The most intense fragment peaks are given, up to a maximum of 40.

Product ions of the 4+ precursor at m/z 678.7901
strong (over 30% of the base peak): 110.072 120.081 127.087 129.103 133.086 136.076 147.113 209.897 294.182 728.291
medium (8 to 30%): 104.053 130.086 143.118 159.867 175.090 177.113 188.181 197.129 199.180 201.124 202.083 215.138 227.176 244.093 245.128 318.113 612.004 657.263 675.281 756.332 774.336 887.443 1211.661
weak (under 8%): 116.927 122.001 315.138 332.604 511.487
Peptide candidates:
1. LSYRDPEDTEKYFDDDEM(ox)WNK	60%
Measured neutral mass: 2711.131 Da
Assigned peaks:
ion	m/z
Imm-F	120.081
y1-18	129.103
y1	147.113
Imm-Y	136.076
y1-17	130.086
y6-64	774.336
b2	201.124
Imm-M	104.053

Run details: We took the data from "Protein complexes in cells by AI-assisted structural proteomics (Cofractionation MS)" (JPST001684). Taxonomy: Bacillus subtilis subsp. subtilis str. 168. The sample: strain: 168. Proteolysis was carried out with trypsin. Instrument: Q Exactive.